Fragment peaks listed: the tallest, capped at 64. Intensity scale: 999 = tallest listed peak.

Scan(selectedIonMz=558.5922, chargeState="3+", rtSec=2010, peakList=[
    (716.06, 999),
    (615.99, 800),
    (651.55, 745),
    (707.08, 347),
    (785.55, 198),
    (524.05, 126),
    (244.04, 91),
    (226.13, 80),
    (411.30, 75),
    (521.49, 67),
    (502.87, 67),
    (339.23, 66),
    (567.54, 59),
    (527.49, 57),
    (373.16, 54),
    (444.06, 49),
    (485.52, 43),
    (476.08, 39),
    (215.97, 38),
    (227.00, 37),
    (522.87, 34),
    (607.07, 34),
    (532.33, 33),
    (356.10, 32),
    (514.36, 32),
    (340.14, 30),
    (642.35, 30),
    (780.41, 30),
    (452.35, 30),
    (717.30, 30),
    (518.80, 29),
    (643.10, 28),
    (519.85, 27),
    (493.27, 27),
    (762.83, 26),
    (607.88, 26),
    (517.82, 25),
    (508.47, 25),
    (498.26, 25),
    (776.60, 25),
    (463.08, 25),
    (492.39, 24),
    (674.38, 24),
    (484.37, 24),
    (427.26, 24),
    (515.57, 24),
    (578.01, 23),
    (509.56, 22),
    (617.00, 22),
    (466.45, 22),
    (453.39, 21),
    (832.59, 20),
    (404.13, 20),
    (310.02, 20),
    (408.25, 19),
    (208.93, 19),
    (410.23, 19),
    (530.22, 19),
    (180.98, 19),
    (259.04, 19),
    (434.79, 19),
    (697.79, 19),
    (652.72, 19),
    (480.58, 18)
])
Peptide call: NEEAPETAANKDKQE (confidence 0.99)
Modifications: none
Elemental formula: C67H108N20O30
Share of listed intensity explained: 67%
Cleavages seen: 6 of 14
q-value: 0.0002
Protein: Ubiquitin-activating enzyme E1 1 (ptr3, O94609)
Organism: Schizosaccharomyces pombe
Neutral mass: 1672.755 Da
Order not shown by the fragments: P5-E6, A8-E15
Assignments: b2-H2O (226.13); b2 (244.04); b3 (373.16); b4 (444.06); y8 2+ (452.35); y9 2+ (502.87); b5-NH3 (524.05); y11 2+ (615.99); y12 2+ (651.55); y13-H2O 2+ (707.08); y13 2+ (716.06); y14 2+ (780.41)

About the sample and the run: The sample material stems from Schizosaccharomyces pombe OY26. Conditions of this sample: strain: oy26; material: whole cell lysate; extract: in-gel digest with GluC. The enzyme used for digestion was Glu-C. MS/MS on LTQ Orbitrap Elite, fragmentation by CID. Fragment tolerance: 0.5 m/z.